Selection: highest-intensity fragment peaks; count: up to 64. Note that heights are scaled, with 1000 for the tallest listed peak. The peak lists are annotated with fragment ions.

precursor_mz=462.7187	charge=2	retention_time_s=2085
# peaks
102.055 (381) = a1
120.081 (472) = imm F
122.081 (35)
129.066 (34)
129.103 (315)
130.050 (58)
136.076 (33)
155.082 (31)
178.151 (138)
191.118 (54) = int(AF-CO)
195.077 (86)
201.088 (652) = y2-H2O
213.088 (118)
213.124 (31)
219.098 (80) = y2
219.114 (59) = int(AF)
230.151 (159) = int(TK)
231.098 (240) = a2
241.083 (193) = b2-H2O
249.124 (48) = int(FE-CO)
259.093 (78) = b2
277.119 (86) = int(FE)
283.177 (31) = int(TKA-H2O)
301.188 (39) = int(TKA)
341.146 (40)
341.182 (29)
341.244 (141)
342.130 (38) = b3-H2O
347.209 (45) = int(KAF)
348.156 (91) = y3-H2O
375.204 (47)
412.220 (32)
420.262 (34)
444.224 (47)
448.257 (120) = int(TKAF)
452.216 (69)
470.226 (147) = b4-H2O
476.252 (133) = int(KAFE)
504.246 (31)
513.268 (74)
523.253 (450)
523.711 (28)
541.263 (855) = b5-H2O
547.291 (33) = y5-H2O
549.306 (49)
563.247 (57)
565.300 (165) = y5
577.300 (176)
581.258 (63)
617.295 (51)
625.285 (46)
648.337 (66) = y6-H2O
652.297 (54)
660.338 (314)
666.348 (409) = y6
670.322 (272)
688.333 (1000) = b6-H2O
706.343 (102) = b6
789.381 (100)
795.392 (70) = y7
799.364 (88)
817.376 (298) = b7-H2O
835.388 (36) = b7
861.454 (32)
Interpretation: EETKAFEA
Confidence: 0.99
Modifications: none
Explained intensity: 66%
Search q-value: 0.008
From protein: Fibronectin type-III domain-containing protein 3A (FNDC3A, Q9Y2H6)
Location: 257-264
Organism: Homo sapiens
Order not fixed by the main ion series: K4-F6

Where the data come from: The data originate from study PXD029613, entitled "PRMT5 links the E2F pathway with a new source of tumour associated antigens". In terms of species, the sample is from Homo sapiens. Conditions of this sample: strain: HCT116; material: colon cancer cells. Digestion protocol: none (no protease). Data were collected on Orbitrap Fusion Lumos.